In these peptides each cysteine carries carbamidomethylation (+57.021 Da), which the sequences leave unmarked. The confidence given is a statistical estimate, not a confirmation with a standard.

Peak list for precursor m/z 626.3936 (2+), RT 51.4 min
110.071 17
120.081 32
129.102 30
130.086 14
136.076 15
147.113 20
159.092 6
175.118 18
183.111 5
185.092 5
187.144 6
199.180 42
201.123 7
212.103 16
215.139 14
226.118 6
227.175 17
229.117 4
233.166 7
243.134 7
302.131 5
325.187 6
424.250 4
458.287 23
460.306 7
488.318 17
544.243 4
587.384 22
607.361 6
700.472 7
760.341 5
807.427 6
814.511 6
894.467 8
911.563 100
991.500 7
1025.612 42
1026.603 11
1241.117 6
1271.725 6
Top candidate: IINPNIVLISR
Certainty: secure
Other candidates: none
Intensity explained: 52%
Backbone bonds with an ion: 7 of 10
Protein: glutaminase (LOC408991, A0A7M7IHL8)
Position in protein: 159-169
Order taken from the database: L8-S10
Marked peaks: y1 (175.118), internal-IS-H2O (183.111), a2 (199.180), internal-IS (201.123), internal-NP (212.103), b2 (227.175), internal-INP (325.187), y4 (488.318), y5 (587.384), y6 (700.472), y7 (814.511), y8 (911.563), y9 (1025.612)

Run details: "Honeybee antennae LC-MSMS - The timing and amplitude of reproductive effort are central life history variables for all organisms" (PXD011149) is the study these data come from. Derived from Apis mellifera. Proteolysis: trypsin. Analysis was carried out on Q Exactive.